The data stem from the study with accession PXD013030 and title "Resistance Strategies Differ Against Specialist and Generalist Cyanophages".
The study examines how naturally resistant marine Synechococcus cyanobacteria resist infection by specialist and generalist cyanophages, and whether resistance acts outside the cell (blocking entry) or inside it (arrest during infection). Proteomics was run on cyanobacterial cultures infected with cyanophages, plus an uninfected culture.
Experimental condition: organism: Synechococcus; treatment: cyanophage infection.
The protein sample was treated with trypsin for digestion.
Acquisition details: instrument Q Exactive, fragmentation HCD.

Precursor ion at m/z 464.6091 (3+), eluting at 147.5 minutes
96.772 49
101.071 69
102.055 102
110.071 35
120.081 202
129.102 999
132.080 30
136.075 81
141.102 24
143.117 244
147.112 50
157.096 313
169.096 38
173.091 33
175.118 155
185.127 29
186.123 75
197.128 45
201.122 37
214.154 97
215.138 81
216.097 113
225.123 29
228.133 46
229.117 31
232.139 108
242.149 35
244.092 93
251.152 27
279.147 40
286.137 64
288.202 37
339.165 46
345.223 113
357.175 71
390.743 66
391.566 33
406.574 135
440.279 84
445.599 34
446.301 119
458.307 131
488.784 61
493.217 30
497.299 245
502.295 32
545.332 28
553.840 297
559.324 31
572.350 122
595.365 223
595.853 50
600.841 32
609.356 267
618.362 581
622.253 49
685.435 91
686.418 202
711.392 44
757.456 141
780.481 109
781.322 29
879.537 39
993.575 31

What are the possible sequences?
GVELNVK[Carbamidomethyl]HLLGR, 90%

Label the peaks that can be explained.
102.055	imm. E
110.071	imm. H
129.102	a2
157.096	b2
175.118	y1
201.122	int VE-CO
228.133	int LN
229.117	int VE
232.139	y2
251.152	int HL
286.137	b3
339.165	int ELN-H2O
345.223	y3
357.175	int ELN
390.743	y6 2+
440.279	y7 2+
445.599	y11 3+
458.307	y4
488.784	y8-NH3 2+
497.299	y8 2+
545.332	y9-NH3 2+
553.840	y9 2+
595.365	y5
600.841	b11-NH3 2+
609.356	b11 2+
618.362	y10 2+
780.481	y6